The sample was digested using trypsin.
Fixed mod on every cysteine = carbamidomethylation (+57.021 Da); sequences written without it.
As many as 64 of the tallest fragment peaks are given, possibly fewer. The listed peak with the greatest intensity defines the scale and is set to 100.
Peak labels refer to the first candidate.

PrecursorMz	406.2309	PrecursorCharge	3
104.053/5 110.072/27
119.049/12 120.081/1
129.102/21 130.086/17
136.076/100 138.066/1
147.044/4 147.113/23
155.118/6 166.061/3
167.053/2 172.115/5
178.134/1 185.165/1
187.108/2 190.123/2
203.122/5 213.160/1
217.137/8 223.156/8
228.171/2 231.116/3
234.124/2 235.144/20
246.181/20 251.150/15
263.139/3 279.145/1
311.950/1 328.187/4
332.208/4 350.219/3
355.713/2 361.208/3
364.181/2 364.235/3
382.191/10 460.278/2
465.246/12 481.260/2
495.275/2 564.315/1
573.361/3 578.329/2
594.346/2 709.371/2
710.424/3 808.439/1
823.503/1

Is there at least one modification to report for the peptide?
Yes. Modification entry: deamidation on N8.

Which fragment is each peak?
147.113 [y1 +K], 246.181 [y2 +V], 361.208 [y3 +N[Deamidated]], 460.278 [y4 +V], 573.361 [y5 +L], 710.424 [y6 +H], 355.713 [y6^2], 823.503 [y7 +I], 263.139 [b2 +YV], 129.102 [y1-18], 130.086 [y1-17], 228.171 [y2-18], 235.144 [a2], 185.165 [int LV-28], 203.122 [int VM-28], 213.160 [int LV], 223.156 [int IH-28], 231.116 [int VM], 251.150 [int IH], 328.187 [int LVN[Deamidated]], 350.219 [int HLV], 364.235 [int IHL], 382.191 [int MIH], 465.246 [int HLVN[Deamidated]], 481.260 [int VMIH], 495.275 [int MIHL], 104.053 [imm M], 110.072 [imm H], 136.076 [imm Y]

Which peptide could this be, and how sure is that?
  YVMIHLVN[Deamidated]VK [almost certain]

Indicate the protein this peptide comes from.
RCG31930 (Mup4, A0A8I6A4R9), residues 119 to 128.

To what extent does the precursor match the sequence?
Calculation gives m/z 406.2301, hence an error of +1.9 ppm.

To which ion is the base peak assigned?
That peak, m/z 136.076, is imm Y: the immonium ion of tyrosine.

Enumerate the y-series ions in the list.
y1, y2, y3, y4, y5, y6 and y7.